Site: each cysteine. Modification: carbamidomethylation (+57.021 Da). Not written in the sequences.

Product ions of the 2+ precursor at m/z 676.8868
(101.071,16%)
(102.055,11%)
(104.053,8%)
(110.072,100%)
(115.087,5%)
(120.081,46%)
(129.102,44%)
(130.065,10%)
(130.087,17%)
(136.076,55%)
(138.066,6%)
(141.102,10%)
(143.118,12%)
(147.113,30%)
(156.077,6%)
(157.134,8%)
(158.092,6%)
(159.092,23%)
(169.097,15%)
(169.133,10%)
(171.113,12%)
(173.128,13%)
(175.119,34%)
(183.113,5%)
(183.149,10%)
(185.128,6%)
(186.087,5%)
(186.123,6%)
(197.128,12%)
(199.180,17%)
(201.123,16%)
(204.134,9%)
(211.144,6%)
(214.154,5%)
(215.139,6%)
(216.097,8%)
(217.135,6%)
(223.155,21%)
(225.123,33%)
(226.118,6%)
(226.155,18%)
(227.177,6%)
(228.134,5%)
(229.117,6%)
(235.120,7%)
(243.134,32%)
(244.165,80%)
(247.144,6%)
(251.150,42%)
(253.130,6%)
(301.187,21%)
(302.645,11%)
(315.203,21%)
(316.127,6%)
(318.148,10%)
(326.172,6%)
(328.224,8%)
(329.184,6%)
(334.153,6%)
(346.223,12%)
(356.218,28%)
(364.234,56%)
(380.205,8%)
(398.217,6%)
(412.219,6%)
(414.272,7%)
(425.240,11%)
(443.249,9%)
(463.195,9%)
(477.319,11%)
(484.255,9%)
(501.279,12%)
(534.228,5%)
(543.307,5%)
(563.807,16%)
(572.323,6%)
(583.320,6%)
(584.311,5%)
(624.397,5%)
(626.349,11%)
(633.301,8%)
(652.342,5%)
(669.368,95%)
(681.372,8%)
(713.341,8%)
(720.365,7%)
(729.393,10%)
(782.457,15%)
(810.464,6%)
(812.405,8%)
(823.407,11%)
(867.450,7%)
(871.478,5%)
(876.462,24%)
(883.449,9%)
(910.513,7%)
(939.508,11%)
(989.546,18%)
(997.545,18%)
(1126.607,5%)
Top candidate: LLHLFWEVAPK [near certain, 99%]
Chemical formula: C68H101N15O14
Precursor mass error: -4.6 ppm
Matched intensity: 40%
Taxon: Echinococcus multilocularis
Measured neutral mass: 1351.759 Da
Order not fixed by the main ion series: none
Ions assigned: 147.11 y1 +K, 244.17 y2 +P, 315.20 y3 +A, 414.27 y4 +V, 729.39 y6 +WE, 876.46 y7 +F, 989.55 y8 +L, 1126.61 y9 +H, 563.81 y9++, 227.18 b2 +LL, 364.23 b3 +H, 477.32 b4 +L, 810.46 b6 +FW, 939.51 b7 +E, 129.10 y1-H2O, 130.09 y1-NH3, 226.16 y2-H2O, 346.22 b3-H2O, 199.18 a2, 398.22 HLF internal, 463.20 FWE internal, 102.06 E immonium, 110.07 H immonium, 120.08 F immonium, 159.09 W immonium

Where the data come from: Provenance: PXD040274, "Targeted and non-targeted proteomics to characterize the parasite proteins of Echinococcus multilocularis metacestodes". Organism(s): Echinococcus multilocularis. Recorded for this sample: material: metacestode vesicle tissue; method: nanoLC C18, Q Exactive, data-dependent label-free. The digest was prepared with trypsin. Fragmentation by HCD.